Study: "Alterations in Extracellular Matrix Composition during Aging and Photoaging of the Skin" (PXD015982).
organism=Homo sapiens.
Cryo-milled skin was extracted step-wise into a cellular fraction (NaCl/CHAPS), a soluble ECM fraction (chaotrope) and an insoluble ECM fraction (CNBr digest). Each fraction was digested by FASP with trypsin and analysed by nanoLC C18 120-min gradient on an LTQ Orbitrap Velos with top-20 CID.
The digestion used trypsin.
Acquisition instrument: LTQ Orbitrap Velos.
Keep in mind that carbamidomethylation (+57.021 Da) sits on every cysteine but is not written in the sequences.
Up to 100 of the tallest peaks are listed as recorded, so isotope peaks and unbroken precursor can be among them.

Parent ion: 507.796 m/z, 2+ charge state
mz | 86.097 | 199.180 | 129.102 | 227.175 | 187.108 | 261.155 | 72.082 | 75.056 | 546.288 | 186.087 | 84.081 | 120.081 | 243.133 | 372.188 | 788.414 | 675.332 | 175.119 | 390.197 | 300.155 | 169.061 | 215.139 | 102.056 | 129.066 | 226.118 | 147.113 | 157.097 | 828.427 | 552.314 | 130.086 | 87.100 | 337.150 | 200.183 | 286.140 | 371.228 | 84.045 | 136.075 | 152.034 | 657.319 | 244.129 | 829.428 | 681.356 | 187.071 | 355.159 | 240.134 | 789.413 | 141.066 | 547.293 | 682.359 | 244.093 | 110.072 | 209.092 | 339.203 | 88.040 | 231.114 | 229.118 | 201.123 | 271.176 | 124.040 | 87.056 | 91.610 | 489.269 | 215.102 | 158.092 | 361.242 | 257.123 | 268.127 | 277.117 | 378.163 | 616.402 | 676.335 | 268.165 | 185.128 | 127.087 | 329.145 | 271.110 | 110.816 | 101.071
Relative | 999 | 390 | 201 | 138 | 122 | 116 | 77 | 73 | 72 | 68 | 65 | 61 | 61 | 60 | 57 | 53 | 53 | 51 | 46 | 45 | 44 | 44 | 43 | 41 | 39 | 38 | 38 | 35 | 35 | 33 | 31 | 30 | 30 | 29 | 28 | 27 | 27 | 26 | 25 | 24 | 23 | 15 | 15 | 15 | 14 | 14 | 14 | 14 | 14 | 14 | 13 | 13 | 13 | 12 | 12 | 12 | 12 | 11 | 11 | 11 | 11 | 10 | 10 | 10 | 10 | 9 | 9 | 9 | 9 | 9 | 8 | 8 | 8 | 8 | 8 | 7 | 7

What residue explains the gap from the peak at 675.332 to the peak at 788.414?
Gap: 113.082 | Match: leucine or isoleucine (L/I) | Residue mass: 113.084

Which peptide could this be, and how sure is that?
  LLLEGVENK [99%]

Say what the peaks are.
72.082 (immonium V), 84.045 (immonium E-H2O), 84.081 (immonium K-NH3), 86.097 (immonium L/I), 87.056 (immonium N), 87.100 (immonium L/I isotope), 102.056 (immonium E), 129.102 (y1-H2O), 130.086 (y1-NH3), 147.113 (y1), 157.097 (GV internal), 169.061 (EG-H2O internal), 187.071 (EG internal), 199.180 (a2), 200.183 (a2 isotope), 201.123 (VE-CO internal), 215.139 (LE-CO internal), 227.175 (b2), 229.118 (VE internal), 243.133 (LE internal), 244.093 (EN internal), 244.129 (y2-NH3), 261.155 (y2), 268.127 (EGV-H2O internal), 286.140 (EGV internal), 300.155 (LEG internal), 372.188 (y3-H2O), 390.197 (y3), 489.269 (y4), 546.288 (y5), 547.293 (y5 isotope), 657.319 (y6-H2O), 675.332 (y6), 676.335 (y6 isotope), 788.414 (y7), 789.413 (y7 isotope)

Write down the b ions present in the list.
b2.